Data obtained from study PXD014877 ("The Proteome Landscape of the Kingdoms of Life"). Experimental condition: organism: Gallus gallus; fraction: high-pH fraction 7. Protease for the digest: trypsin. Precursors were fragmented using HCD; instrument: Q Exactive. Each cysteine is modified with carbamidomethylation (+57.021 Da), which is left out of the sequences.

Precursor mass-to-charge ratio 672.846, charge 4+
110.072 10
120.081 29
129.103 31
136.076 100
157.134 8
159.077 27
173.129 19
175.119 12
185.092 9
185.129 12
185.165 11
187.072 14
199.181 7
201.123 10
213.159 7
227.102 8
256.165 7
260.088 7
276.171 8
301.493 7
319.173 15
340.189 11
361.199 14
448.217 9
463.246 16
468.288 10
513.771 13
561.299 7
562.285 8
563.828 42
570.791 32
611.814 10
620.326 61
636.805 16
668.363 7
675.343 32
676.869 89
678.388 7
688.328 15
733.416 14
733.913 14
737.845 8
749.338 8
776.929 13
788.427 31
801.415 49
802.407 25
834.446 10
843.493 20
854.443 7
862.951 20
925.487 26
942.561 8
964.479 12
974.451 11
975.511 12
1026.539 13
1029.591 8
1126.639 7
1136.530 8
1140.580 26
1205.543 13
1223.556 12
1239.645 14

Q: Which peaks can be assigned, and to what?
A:
175.119 → y1
319.173 → y3
448.217 → y4
561.299 → y5
675.343 → y6
788.427 → y7
925.487 → y8
463.246 → y8²⁺
1026.539 → y9
513.771 → y9²⁺
1140.580 → y10
570.791 → y10²⁺
1239.645 → y11
620.326 → y11²⁺
676.869 → y12²⁺
733.416 → y13²⁺
776.929 → y14²⁺
834.446 → y15²⁺
862.951 → y16²⁺
187.072 → b2
688.328 → b6
801.415 → b7
964.479 → b8
1136.530 → b10
1223.556 → b11
611.814 → y11-NH3²⁺
854.443 → y16-NH3²⁺
1205.543 → b11-H2O
159.077 → a2
173.129 → int SI-CO
185.165 → int IV-CO
201.123 → int SI
213.159 → int IV
227.102 → int PE
260.088 → int GDS
276.171 → int FK
340.189 → int PEL
110.072 → immonium H
120.081 → immonium F
136.076 → immonium Y
733.913 → y13²⁺ isotope

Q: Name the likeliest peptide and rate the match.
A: {"DAFKPELYGDSIIVNTHINLEGSR": 0.99}

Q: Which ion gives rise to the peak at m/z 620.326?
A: m/z 620.326 is y11²⁺: the last 11 residues (VNTHINLEGSR), charge 2+.

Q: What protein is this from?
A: Structural maintenance of chromosomes protein 6 (SMC6, E1BWW3, Gallus gallus), residues 137 to 160.

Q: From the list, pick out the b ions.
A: b2, b6, b7, b8, b10 and b11.